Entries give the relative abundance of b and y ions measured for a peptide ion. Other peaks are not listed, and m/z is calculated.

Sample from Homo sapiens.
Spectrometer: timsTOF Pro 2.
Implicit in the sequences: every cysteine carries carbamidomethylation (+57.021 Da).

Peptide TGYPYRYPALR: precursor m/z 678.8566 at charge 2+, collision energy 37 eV
288.203	81	y(2)
456.293	34	y(4)
619.356	43	y(5)
738.357	68	b(6)
901.420	100	b(7)
1069.510	44	b(9)
1182.594	51	b(10)

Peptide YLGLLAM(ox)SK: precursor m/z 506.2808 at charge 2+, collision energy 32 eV
277.155	17	b(2)
334.176	22	b(3)
381.180	5	y(3)
452.217	23	y(4)
565.301	56	y(5)
678.385	24	y(6)
735.407	100	y(7)
848.491	33	y(8)

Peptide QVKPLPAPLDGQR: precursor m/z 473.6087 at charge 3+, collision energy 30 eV
228.134	29	b(2)
303.178	40	y(2)
343.185	57	y(6)^2+
360.199	36	y(3)
453.282	36	b(4)
475.226	100	y(4)
566.366	49	b(5)
588.310	33	y(5)
596.346	34	y(11)^2+
663.419	41	b(6)
685.363	73	y(6)
734.456	29	b(7)
756.400	33	y(7)
853.453	33	y(8)

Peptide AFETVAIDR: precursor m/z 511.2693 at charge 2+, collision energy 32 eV
290.146	88	y(2)
474.267	87	y(4)
573.336	32	y(5)
674.383	68	y(6)
803.426	100	y(7)

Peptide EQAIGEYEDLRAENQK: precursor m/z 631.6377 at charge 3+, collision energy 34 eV
258.108	26	b(2)
329.146	26	b(3)
389.214	32	y(3)
429.743	43	y(7)^2+
551.778	39	y(9)^2+
589.294	36	y(5)
628.294	36	b(6)
633.310	35	y(10)^2+
697.831	34	y(11)^2+
726.342	100	y(12)^2+
745.395	20	y(6)
782.884	53	y(13)^2+
818.402	59	y(14)^2+
858.479	49	y(7)
973.506	33	y(8)
1102.549	22	y(9)
1265.612	33	y(10)
1451.676	19	y(12)

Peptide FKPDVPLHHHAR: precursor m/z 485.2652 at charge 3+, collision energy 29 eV
383.215	37	y(3)
483.773	63	y(8)^2+
520.274	40	y(4)
536.290	23	b(9)^2+
589.812	100	y(10)^2+
640.338	45	b(11)^2+
657.333	40	y(5)
770.417	32	y(6)
867.470	34	y(7)
934.515	30	b(8)
1081.565	30	y(9)